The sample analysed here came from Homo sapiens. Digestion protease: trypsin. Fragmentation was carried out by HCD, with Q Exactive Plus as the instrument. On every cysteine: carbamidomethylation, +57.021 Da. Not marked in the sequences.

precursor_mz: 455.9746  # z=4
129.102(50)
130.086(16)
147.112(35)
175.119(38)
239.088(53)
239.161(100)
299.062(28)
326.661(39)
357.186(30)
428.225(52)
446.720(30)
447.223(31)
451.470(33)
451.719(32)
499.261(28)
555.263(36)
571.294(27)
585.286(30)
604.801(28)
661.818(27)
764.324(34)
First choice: REAAANTN[Deamidated]RPSPGGHER [70%]; else REAAAN[Deamidated]TNRPSPGGHER [15%]
Observed mass: 1819.869 Da
Fragment ions for the first candidate: 175.119 (y1); 555.263 (y5); 326.661 (y6²⁺); 661.818 (y12²⁺); 357.186 (b3); 428.225 (b4); 499.261 (b5); 585.286 (b11²⁺); 451.470 (prec-H2O⁴⁺); 451.719 (prec-NH3⁴⁺)